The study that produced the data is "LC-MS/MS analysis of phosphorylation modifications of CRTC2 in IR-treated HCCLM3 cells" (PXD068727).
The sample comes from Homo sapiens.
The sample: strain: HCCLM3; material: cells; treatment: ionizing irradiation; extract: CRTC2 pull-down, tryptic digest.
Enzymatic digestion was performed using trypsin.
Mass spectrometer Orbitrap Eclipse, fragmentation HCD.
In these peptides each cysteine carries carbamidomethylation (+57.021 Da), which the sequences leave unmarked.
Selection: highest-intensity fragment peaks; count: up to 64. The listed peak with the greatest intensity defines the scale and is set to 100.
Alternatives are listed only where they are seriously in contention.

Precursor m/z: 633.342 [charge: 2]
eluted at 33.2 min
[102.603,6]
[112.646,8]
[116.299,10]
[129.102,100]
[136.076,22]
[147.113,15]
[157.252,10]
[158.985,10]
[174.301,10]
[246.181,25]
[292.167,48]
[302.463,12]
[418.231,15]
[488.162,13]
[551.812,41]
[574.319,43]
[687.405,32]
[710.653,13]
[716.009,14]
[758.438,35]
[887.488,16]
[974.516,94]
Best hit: YKSEALGVGDVK
Posterior probability: 0.99
Modified residues: none | Chemical formula: C56H92N14O19 | Calculated mass: 1264.6663 Da | Matched intensity: 82% | Protein: Testin (TES, Q9UGI8) | Taxon: Homo sapiens | Precursor neutral mass: 1264.669 Da | Residues whose order the peaks leave open: G7-V8, G9-D10
Fragment annotation: 129.102 (y1-H2O), 136.076 (Y immonium), 147.113 (y1), 246.181 (y2), 292.167 (b2), 418.231 (y4), 551.812 (y11^2+), 574.319 (y6), 687.405 (y7), 758.438 (y8), 887.488 (y9), 974.516 (y10)